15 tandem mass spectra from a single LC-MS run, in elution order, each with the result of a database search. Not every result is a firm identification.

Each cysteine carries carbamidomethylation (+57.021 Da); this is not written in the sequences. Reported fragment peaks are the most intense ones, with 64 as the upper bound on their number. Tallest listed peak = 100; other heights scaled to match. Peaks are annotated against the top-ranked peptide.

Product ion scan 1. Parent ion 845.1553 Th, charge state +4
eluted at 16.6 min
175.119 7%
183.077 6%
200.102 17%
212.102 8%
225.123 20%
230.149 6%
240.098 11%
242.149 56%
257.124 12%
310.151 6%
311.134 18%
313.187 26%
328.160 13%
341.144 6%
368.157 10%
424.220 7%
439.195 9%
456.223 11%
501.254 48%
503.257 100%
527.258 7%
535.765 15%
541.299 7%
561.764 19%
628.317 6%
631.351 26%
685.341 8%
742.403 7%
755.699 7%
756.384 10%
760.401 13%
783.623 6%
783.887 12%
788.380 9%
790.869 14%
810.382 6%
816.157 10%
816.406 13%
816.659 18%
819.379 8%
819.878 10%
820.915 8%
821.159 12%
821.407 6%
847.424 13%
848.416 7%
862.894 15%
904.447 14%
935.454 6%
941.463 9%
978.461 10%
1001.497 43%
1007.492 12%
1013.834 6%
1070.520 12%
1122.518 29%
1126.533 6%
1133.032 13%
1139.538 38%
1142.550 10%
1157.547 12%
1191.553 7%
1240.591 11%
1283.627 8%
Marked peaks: 175.119: y1, 503.257: y5, 631.351: y6, 760.401: y7, 847.424: y8, 424.220: y8^2, 904.447: y9, 1001.497: y10, 501.254: y10^2, 242.149: b2, 313.187: b3, 1070.520: y11-H3PO4, 535.765: y11-H3PO4^2, 1157.547: y12-H3PO4, 225.123: b2-NH3, 1126.533: precursor^3, 200.102: internal-QA, 212.102: internal-PN, 230.149: internal-TK, 257.124: internal-QQ, 328.160: internal-QAQ, 341.144: internal-PNE, 456.223: internal-QAQQ, 541.299: internal-PSKEV
Putative peptide: IQAQQQATKPSKEVSGPNETSS[Phospho]PGSEKPSGSR
Certainty: fairly high, 90%
Lower-ranked matches: none
Calculated mass: 3376.5896 Da; Explained intensity: 53%; Backbone bonds with an ion: 9 of 31; Species: Mus musculus; Observed mass: 3376.592 Da; Order not fixed by the main ion series: I1-Q2, Q4-S22, P28-S31

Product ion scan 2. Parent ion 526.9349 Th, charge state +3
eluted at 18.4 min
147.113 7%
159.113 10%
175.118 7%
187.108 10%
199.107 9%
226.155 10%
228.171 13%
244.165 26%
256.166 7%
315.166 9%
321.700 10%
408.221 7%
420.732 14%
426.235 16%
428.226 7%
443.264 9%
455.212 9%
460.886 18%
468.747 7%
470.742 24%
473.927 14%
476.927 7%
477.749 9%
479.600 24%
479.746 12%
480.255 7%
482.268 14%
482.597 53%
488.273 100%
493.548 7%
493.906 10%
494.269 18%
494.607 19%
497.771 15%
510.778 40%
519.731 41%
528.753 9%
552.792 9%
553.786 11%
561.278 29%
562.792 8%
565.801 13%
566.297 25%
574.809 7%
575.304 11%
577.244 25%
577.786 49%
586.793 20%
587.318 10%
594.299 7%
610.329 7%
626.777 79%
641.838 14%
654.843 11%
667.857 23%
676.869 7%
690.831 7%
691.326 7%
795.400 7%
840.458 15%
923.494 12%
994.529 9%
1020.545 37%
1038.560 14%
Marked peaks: 147.113: y1, 244.165: y2, 321.700: y5^2, 443.264: b4, 226.155: y2-H2O, 840.458: y7-H3PO4, 420.732: y7-H3PO4^2, 1038.560: y9-H3PO4, 676.869: y12-H3PO4^2, 199.107: b2-NH3, 426.235: b4-NH3, 562.792: b10-H3PO4^2, 667.857: b12-H3PO4^2, 494.269: precursor-H3PO4^3, 494.607: precursor-H3PO4^3 isotope
Putative peptide: KSVQPTS[Phospho]EERIPK
Certainty: high, 98%
Lower-ranked matches: none
Calculated mass: 1577.7814 Da; Explained intensity: 19%; Backbone bonds with an ion: 4 of 12; Species: Mus musculus; Observed mass: 1577.783 Da; Order not fixed by the main ion series: K1-Q4, P5-E8, E9-I11

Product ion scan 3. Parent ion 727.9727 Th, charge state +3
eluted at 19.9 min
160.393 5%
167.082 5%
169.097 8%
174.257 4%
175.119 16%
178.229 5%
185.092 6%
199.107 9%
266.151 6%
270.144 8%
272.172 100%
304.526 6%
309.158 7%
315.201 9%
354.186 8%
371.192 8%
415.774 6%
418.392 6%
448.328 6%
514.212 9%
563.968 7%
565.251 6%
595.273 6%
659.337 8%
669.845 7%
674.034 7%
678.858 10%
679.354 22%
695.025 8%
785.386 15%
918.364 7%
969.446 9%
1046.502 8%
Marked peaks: 175.119: y1, 272.172: y2, 785.386: y7, 969.446: y9, 918.364: b8, 167.082: internal-PS-H2O, 185.092: internal-PS, 199.107: internal-PT, 270.144: internal-PTA, 514.212: internal-PTAED
Putative peptide: MPTQSDEEKS[Phospho]PSPTAEDPR
Certainty: low, 60%
Lower-ranked matches: MPTQSDEEKSPS[Phospho]PTAEDPR, very low, 20%; MPTQS[Phospho]DEEKSPSPTAEDPR, very low, 5%
The site of the modification is ambiguous.
Species: Mus musculus; Observed mass: 2180.896 Da

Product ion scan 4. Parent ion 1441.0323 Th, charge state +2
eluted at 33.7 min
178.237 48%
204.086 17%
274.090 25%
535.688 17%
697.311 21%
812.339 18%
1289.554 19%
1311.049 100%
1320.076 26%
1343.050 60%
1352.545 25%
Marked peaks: 697.311: y5, 812.339: y6
Putative peptide: GLM[Oxidation]AGGRPEGQYS[Phospho]EDEDT[Phospho]DTEEYR
Certainty: very low, 35%
Lower-ranked matches: GLM[Oxidation]AGGRPEGQY[Phospho]SEDEDT[Phospho]DTEEYR, very low, 10%; GLM[Oxidation]AGGRPEGQY[Phospho]S[Phospho]EDEDTDTEEYR, very low, 10%
The site of the modification is ambiguous.
Observed mass: 2880.050 Da

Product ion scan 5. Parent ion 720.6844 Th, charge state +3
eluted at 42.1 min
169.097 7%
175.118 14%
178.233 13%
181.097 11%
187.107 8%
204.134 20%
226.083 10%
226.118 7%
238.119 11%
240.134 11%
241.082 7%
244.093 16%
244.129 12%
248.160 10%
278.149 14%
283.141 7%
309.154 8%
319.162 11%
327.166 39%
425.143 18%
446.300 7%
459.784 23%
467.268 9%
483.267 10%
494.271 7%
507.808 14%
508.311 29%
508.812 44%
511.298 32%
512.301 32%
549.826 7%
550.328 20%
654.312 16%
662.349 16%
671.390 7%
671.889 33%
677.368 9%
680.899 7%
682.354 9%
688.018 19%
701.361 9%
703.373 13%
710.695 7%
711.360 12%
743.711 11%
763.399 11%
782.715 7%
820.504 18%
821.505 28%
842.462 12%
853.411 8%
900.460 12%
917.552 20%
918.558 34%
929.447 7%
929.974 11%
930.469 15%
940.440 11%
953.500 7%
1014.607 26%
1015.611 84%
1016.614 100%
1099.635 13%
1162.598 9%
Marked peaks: 204.134: y2, 319.162: y3, 662.349: y6, 763.399: y7, 900.460: y8, 187.107: y2-NH3, 929.447: y16-NH3^2, 483.267: b4-H3PO4, 929.974: b16-H3PO4^2, 930.469: b16-H3PO4^2 isotope
Putative peptide: ERKS[Phospho]PAINFHHTPFVDGK
Certainty: fairly high, 90%
Lower-ranked matches: none
Calculated mass: 2159.0313 Da; Explained intensity: 11%; Backbone bonds with an ion: 5 of 17; Species: Mus musculus; Observed mass: 2159.031 Da; Order not fixed by the main ion series: E1-H10, P13-V15, G17-K18

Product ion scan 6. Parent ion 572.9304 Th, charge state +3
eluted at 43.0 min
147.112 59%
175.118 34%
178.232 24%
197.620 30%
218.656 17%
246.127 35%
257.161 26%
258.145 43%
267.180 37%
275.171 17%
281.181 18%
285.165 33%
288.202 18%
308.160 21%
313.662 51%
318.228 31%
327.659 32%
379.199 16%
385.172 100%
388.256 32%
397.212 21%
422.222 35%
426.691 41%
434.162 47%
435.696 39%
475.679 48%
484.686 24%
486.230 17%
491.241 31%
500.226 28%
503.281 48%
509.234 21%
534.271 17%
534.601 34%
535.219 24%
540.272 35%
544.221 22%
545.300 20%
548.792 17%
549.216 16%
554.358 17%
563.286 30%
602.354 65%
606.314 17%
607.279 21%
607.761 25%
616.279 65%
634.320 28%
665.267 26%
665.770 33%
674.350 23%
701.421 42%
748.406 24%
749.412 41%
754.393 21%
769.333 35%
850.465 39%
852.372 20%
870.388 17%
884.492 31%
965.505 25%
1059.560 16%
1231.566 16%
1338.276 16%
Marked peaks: 147.112: y1, 275.171: y2, 388.256: y3, 503.281: y4, 602.354: y5, 749.412: y6, 850.465: y7, 965.505: y8, 285.165: b2, 422.222: b3, 434.162: b6^2, 484.686: b7^2, 607.761: b9^2, 665.267: b10^2, 257.161: y2-H2O, 258.145: y2-NH3, 491.241: b4-H3PO4, 246.127: b4-H3PO4^2, 327.659: b5-H3PO4^2, 769.333: b6-H3PO4, 385.172: b6-H3PO4^2, 870.388: b7-H3PO4, 435.696: b7-H3PO4^2, 475.679: b7-H2O^2, 509.234: b8-H3PO4^2, 549.216: b8-H2O^2, 1231.566: b10-H3PO4, 616.279: b10-H3PO4^2, 540.272: precursor-H3PO4^3, 665.770: b10^2 isotope
Putative peptide: RQHS[Phospho]YDTFVDLQK
Certainty: high, 99%
Lower-ranked matches: none
Calculated mass: 1715.7668 Da; Explained intensity: 57%; Backbone bonds with an ion: 10 of 12; Species: Mus musculus; Observed mass: 1715.769 Da; Order not fixed by the main ion series: R1-Q2, S4-Y5

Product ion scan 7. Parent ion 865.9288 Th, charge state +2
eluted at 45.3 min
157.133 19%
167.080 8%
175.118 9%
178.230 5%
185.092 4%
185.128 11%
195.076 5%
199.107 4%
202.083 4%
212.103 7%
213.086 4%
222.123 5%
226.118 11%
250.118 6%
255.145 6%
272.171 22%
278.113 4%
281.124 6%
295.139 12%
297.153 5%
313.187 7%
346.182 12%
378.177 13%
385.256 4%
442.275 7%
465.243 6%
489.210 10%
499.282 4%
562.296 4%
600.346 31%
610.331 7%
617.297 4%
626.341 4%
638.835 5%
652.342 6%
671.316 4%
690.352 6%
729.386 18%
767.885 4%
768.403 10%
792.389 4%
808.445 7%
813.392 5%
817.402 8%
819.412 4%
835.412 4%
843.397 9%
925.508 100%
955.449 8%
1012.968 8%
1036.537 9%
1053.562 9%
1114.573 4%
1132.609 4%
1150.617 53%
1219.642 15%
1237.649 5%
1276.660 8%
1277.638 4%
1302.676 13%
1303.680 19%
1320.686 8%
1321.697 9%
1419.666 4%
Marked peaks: 175.118: y1, 272.171: y2, 385.256: y3, 442.275: y4, 600.346: y6, 729.386: y7, 925.508: y9, 1053.562: y10, 1150.617: y11, 185.128: b2, 313.187: b3, 255.145: y2-NH3, 1036.537: y10-NH3, 1132.609: y11-H2O, 1219.642: y12-H3PO4, 1320.686: y13-H3PO4, 157.133: a2, 226.118: internal-PQ, 1321.697: y13-H3PO4 isotope
Putative peptide: ALQTS[Phospho]PQPVEGTGLPR
Certainty: fairly high, 85%
Lower-ranked matches: ALQT[Phospho]SPQPVEGTGLPR, very low, 10%
The site of the modification is ambiguous.
Calculated mass: 1729.8400 Da; Explained intensity: 54%; Backbone bonds with an ion: 11 of 15; Species: Mus musculus; Observed mass: 1729.843 Da; Order not fixed by the main ion series: A1-L2, T4-S5, P8-V9, G11-T12

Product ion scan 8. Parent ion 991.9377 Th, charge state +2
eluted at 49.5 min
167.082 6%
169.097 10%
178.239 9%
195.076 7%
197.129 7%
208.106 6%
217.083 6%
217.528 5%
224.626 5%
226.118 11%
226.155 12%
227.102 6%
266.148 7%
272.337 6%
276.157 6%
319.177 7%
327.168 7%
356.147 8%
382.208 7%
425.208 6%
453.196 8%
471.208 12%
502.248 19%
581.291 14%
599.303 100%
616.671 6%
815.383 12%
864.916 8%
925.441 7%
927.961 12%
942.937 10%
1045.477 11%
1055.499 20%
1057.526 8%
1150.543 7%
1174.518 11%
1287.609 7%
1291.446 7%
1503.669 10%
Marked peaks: 276.157: y2, 502.248: y4, 599.303: y5, 815.383: y7, 1045.477: y9, 1174.518: y10, 1287.609: y11, 1503.669: y13, 864.916: y15^2, 581.291: y5-H2O, 382.208: b4-H3PO4, 942.937: precursor-H3PO4^2, 217.083: internal-SE, 226.155: internal-PK, 227.102: internal-EP, 453.196: internal-EPPE
Putative peptide: SS[Phospho]PKSEIEVMSEPPEEK
Certainty: medium, 70%
Lower-ranked matches: S[Phospho]SPKSEIEVMSEPPEEK, very low, 30%
The site of the modification is ambiguous.
Species: Mus musculus; Observed mass: 1981.861 Da

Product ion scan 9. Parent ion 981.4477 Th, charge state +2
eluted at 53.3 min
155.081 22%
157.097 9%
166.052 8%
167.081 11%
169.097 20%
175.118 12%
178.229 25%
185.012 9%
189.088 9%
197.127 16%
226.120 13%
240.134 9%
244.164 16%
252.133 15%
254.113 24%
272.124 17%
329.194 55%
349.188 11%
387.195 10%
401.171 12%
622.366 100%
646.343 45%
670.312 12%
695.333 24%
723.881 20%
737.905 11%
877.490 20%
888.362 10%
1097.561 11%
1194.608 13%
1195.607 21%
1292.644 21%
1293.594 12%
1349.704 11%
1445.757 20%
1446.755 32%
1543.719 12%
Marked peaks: 175.118: y1, 329.194: y3, 622.366: y6, 695.333: y13^2, 1543.719: y15, 189.088: b2, 670.312: b7, 877.490: y9-H3PO4, 1097.561: y11-H3PO4, 1194.608: y12-H3PO4, 646.343: y13-H3PO4^2, 1445.757: y15-H3PO4, 272.124: b3-H2O, 401.171: b4-H2O, 155.081: internal-PG, 197.127: internal-PV, 252.133: internal-PGP, 349.188: internal-PGPP, 1446.755: y15-H3PO4 isotope
Putative peptide: STTEPGPPGYSVS[Phospho]PPVPGR
Certainty: medium, 75%
Lower-ranked matches: STTEPGPPGYS[Phospho]VSPPVPGR, very low, 15%
The site of the modification is ambiguous.
Species: Mus musculus; Observed mass: 1960.881 Da

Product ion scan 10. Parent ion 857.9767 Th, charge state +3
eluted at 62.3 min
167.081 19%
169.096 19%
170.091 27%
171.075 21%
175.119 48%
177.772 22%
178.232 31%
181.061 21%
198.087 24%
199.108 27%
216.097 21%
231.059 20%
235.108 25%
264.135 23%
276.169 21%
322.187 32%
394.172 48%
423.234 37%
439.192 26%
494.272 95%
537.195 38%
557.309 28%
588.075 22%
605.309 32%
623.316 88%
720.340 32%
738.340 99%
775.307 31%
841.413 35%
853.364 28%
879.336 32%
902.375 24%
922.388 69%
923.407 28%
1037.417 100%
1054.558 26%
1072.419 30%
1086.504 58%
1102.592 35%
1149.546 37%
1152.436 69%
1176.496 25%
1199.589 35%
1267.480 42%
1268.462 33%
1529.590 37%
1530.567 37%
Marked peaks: 175.119: y1, 322.187: y2, 423.234: y3, 494.272: y4, 623.316: y5, 738.340: y6, 853.364: y7, 216.097: b2, 605.309: y5-H2O, 922.388: y8-H3PO4, 1037.417: y9-H3PO4, 1152.436: y10-H3PO4, 1267.480: y11-H3PO4, 198.087: b2-H2O, 231.059: internal-DD, 276.169: internal-FK
Putative peptide: QSTS[Phospho]ADFKDFDDDS[Phospho]DDEATFR
Certainty: low, 55%
Lower-ranked matches: QST[Phospho]SADFKDFDDDS[Phospho]DDEATFR, very low, 30%; QS[Phospho]TSADFKDFDDDS[Phospho]DDEATFR, very low, 10%
The site of the modification is ambiguous.
Species: Mus musculus; Observed mass: 2570.908 Da

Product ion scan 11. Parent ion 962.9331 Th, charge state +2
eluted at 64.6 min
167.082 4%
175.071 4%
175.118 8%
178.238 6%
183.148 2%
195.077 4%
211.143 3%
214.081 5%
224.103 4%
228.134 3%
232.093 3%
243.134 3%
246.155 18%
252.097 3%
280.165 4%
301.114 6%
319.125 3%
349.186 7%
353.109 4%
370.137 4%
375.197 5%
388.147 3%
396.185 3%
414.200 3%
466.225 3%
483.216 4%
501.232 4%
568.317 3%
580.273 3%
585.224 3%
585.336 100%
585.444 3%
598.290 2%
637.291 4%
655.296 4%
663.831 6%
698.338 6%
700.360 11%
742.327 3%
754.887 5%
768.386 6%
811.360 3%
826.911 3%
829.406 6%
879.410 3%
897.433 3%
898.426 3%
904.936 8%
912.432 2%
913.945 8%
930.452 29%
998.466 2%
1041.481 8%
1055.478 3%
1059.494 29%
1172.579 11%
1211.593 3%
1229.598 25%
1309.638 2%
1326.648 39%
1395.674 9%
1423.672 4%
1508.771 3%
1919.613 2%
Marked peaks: 175.118: y1, 246.155: y2, 375.197: y3, 585.336: y5, 700.360: y6, 829.406: y7, 930.452: y8, 1059.494: y9, 1172.579: y10, 1229.598: y11, 1326.648: y12, 663.831: y12^2, 175.071: b2, 232.093: b3, 319.125: b4, 912.432: y8-H2O, 1041.481: y9-H2O, 1211.593: y11-H2O, 1309.638: y12-NH3, 1395.674: y13-H3PO4, 698.338: y13-H3PO4^2, 1508.771: y14-H3PO4, 754.887: y14-H3PO4^2, 826.911: y16-H3PO4^2, 214.081: b3-H2O, 301.114: b4-H2O, 414.200: b5-H2O, 501.232: b6-H3PO4, 655.296: b8-H3PO4, 768.386: b9-H3PO4, 897.433: b10-H3PO4, 998.466: b11-H3PO4, 913.945: precursor-H3PO4^2, 183.148: internal-PL-CO, 211.143: internal-PL, 243.134: internal-LE
Putative peptide: SSGSLS[Phospho]PGLETEDPLEAR
Certainty: high, 99%
Lower-ranked matches: none
Calculated mass: 1923.8463 Da; Explained intensity: 79%; Backbone bonds with an ion: 14 of 17; Species: Mus musculus; Observed mass: 1923.852 Da; Order not fixed by the main ion series: L5-S6, P14-L15

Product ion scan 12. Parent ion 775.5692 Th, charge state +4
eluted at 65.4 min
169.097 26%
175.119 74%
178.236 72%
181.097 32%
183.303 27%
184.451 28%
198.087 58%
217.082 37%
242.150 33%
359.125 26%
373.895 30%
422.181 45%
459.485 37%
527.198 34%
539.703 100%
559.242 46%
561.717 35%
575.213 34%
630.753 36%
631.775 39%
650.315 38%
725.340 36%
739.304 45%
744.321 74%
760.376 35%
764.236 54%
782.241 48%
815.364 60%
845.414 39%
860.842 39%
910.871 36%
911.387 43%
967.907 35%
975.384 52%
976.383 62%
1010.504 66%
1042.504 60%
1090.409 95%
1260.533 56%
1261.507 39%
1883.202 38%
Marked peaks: 175.119: y1, 422.181: y3, 559.242: y4, 744.321: y6, 815.364: y7, 975.384: y8, 1090.409: y9, 1260.533: y11, 630.753: y11^2, 860.842: y15^2, 782.241: b6, 764.236: b6-H2O, 539.703: b9-H2O^2, 575.213: b10-H2O^2, 631.775: b11-H2O^2, 911.387: b16-H2O^2, 217.082: internal-DT, 976.383: y8 isotope
Putative peptide: HNS[Phospho]FDTVNTALVEDSEGLDCAGQHCSR
Certainty: fairly high, 85%
Lower-ranked matches: none
Calculated mass: 3098.2495 Da; Explained intensity: 52%; Backbone bonds with an ion: 10 of 26; Species: Mus musculus; Observed mass: 3098.248 Da; Order not fixed by the main ion series: H1-T6, V7-V12, E13-E16, G17-L18, G22-Q23, C25-S26

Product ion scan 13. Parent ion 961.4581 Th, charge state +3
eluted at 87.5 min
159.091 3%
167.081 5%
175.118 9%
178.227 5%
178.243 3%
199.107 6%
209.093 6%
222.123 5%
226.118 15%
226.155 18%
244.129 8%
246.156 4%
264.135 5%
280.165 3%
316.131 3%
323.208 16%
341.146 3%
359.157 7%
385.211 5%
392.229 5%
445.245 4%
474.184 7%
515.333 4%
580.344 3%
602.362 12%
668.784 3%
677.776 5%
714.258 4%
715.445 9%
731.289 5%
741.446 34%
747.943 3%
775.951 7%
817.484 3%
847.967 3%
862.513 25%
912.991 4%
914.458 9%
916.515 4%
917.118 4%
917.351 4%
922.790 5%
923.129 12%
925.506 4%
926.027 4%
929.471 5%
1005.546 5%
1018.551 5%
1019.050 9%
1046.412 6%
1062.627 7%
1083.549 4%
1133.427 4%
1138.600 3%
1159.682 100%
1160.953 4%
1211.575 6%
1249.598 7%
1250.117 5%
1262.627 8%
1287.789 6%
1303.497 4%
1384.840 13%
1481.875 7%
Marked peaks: 175.118: y1, 246.156: y2, 515.333: y5, 602.362: y6, 715.445: y7, 862.513: y8, 1062.627: y10, 1159.682: y11, 580.344: y11^2, 1287.789: y12, 1384.840: y13, 1481.875: y14, 741.446: y14^2, 1262.627: y22^2, 244.129: b2, 359.157: b3, 474.184: b4, 731.289: b6, 917.351: b7, 1046.412: b8, 1133.427: b9, 775.951: y15-H3PO4^2, 226.118: b2-H2O, 341.146: b3-H2O, 714.258: b6-NH3, 1303.497: b11-H3PO4, 199.107: internal-PT, 226.155: internal-PK, 316.131: internal-EW, 323.208: internal-PPK, 445.245: internal-PTVF, 159.091: Imm-W
Putative peptide: DKDDQEWESTS[Phospho]PPKPTVFISGVIAR
Certainty: fairly high, 95%
Lower-ranked matches: none
Calculated mass: 2881.3535 Da; Explained intensity: 70%; Backbone bonds with an ion: 18 of 24; Species: Mus musculus; Observed mass: 2881.352 Da; Order not fixed by the main ion series: D1-K2, Q5-E6, T10-S11, T16-V17, G21-I23

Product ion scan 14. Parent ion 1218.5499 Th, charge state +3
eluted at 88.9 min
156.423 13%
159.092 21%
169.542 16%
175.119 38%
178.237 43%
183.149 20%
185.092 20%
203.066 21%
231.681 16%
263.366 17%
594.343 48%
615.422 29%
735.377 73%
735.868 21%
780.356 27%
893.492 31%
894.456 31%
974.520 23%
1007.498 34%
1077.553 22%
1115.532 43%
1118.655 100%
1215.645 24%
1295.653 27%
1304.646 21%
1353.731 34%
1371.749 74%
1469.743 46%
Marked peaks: 175.119: y1, 615.422: y5, 893.492: y7, 1118.655: y9, 1469.743: y12, 735.377: y12^2, 1007.498: y17^2, 1115.532: y19^2, 203.066: b2, 594.343: y10-H3PO4^2, 1371.749: y12-H3PO4, 185.092: internal-PS
Putative peptide: DSVDSGSTTPNS[Phospho]PVSESALCIPSS[Phospho]PKYDTLIIR
Certainty: very low, 30%
Lower-ranked matches: DSVDSGSTT[Phospho]PNSPVSESALCIPSS[Phospho]PKYDTLIIR, very low, 15%; DSVDS[Phospho]GSTTPNSPVSESALCIPSS[Phospho]PKYDTLIIR, very low, 15%; DSVDSGS[Phospho]TTPNSPVSESALCIPSS[Phospho]PKYDTLIIR, very low, 5%
The site of the modification is ambiguous.
Observed mass: 3652.628 Da

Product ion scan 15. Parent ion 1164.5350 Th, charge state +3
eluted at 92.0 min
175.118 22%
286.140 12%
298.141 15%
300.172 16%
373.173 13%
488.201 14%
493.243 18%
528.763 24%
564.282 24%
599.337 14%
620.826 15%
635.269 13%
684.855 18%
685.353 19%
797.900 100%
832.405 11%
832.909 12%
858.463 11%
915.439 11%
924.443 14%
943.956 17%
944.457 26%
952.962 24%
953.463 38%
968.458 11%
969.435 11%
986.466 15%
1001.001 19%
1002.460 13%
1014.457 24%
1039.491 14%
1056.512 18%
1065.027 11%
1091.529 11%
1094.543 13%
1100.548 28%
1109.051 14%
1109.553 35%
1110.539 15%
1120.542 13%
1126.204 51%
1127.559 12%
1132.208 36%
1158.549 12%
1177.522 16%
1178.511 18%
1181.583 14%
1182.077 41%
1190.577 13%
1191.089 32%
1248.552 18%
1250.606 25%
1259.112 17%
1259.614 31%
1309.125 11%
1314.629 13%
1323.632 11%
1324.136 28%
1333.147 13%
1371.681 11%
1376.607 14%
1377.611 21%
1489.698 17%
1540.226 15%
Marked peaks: 175.118: y1, 599.337: y6, 300.172: y6^2, 493.243: y10^2, 1056.512: y11, 528.763: y11^2, 1127.559: y12, 564.282: y12^2, 620.826: y13^2, 684.855: y14^2, 797.900: y16^2, 373.173: b4, 488.201: b5, 635.269: b6, 1014.457: b9, 1177.522: b10, 1248.552: b11, 1376.607: b12, 1489.698: b13, 968.458: y10-NH3, 1039.491: y11-NH3, 1109.553: y12-H2O, 1110.539: y12-NH3, 832.405: y17-H3PO4^2, 924.443: y19-H3PO4^2, 952.962: y20-H3PO4^2, 1109.051: y23-H3PO4^2, 1190.577: y24-H3PO4^2, 1259.112: y25-H3PO4^2, 1323.632: y26-H3PO4^2, 298.141: b3-H2O, 1158.549: precursor-H2O^3, 286.140: internal-LGD, 685.353: y14^2 isotope, 832.909: y17-H3PO4^2 isotope, 953.463: y20-H3PO4^2 isotope, 1191.089: y24-H3PO4^2 isotope, 1259.614: y25-H3PO4^2 isotope, 1324.136: y26-H3PO4^2 isotope, 1377.611: b12 isotope
Putative peptide: DSLGDFIEHYAQLGPSS[Phospho]PEQLAAGAEEGGGPRR
Certainty: fairly high, 95%
Lower-ranked matches: none
Calculated mass: 3490.5791 Da; Explained intensity: 64%; Backbone bonds with an ion: 16 of 32; Species: Mus musculus; Observed mass: 3490.583 Da; Order not fixed by the main ion series: D1-G4, I7-H9, G14-S17, P18-E19, G24-E27, G28-R32

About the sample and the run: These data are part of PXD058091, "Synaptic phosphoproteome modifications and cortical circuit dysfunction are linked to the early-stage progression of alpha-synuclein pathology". Source organism: Mus musculus. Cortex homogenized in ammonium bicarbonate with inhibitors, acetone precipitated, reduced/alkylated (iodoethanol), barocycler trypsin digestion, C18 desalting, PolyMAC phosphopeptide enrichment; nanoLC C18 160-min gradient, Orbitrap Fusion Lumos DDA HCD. Protease for the digest: trypsin. The measurements used Orbitrap Fusion Lumos as the mass spectrometer and HCD for fragmentation.